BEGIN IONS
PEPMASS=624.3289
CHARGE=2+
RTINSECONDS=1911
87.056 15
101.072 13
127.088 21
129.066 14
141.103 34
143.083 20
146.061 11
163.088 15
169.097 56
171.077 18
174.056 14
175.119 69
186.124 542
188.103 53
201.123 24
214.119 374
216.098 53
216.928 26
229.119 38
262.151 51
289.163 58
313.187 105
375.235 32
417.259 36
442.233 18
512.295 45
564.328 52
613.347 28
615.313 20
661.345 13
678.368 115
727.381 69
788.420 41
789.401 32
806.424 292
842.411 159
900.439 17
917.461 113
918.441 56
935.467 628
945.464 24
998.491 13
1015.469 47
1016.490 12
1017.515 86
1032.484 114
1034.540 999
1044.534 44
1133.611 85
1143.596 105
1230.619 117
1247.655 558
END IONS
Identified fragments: 175.119: y1; 289.163: y2; 417.259: y3; 564.328: y4; 678.368: y5; 806.424: y6; 935.467: y7; 1034.540: y8; 1133.611: y9; 214.119: b2; 313.187: b3; 442.233: b4; 661.345: y5-NH3; 789.401: y6-NH3; 917.461: y7-H2O; 918.441: y7-NH3; 1017.515: y8-NH3; 87.056: a1; 186.124: a2; 1247.655: precursor; 201.123: int. VE-CO; 229.119: int. VE; 101.072: imm(Q)
Proposed peptide: NVVEQNFKNR
Confidence in the match: 0.99
PTMs: none
Calculated mass: 1246.6418 Da
Precursor mass error: +1.1 ppm
Intensity explained: 77%
Backbone bonds with an ion: 9 of 9
Taxon: Homo sapiens
Measured neutral mass: 1246.643 Da
Order not shown by the fragments: none

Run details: Taxon: Homo sapiens. The sample: extract: MHC class I immunoprecipitated peptides. Enzyme: none (no digestion step). Data acquired on orbitrap.